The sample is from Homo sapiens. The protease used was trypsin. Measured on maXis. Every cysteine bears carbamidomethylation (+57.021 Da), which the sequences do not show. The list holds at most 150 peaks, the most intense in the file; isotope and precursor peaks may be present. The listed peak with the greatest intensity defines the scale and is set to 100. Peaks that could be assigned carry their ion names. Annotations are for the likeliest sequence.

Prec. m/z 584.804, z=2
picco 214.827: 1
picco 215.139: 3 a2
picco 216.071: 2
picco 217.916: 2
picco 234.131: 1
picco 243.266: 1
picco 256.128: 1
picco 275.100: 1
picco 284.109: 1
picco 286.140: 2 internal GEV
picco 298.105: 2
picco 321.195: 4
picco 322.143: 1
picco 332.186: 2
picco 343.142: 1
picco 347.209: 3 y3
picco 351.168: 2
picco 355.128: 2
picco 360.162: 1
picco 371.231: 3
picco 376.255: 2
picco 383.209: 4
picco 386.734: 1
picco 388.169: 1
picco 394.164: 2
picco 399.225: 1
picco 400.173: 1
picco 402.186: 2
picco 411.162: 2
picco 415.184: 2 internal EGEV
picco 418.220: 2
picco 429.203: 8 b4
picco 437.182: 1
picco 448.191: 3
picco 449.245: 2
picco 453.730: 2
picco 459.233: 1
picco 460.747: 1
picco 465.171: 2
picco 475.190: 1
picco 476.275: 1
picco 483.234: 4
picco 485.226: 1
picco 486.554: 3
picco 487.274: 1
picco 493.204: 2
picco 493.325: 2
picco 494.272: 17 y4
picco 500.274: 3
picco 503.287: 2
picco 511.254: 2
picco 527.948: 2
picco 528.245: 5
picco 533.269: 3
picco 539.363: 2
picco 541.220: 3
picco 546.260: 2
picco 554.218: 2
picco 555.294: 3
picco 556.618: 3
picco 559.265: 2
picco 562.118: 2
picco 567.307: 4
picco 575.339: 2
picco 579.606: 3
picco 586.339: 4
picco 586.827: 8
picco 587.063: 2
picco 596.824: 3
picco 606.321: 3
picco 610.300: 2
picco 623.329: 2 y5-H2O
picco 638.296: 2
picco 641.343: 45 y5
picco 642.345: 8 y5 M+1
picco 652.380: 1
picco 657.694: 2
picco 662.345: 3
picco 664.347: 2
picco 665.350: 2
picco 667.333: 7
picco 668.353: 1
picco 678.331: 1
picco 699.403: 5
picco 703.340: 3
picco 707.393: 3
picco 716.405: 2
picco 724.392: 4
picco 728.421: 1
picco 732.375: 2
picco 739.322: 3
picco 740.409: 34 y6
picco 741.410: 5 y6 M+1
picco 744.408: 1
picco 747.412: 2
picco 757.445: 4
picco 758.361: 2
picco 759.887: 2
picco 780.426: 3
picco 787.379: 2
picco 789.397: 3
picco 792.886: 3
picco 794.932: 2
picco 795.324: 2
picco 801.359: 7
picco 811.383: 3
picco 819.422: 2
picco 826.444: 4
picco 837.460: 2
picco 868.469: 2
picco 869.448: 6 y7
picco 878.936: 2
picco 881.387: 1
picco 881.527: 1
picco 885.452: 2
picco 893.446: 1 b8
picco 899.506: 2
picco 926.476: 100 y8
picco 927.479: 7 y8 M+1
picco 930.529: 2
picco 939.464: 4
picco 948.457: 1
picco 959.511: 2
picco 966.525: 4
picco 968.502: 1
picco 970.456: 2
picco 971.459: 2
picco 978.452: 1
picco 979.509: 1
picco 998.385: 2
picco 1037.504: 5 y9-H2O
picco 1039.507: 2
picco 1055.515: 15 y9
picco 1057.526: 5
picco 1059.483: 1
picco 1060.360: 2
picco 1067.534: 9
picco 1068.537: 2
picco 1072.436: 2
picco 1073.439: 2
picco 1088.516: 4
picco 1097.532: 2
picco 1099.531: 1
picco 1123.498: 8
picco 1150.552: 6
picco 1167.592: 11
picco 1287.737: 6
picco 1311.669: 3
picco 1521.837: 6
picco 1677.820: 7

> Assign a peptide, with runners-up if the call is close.
LEGEVFFATR
Match probability: 99%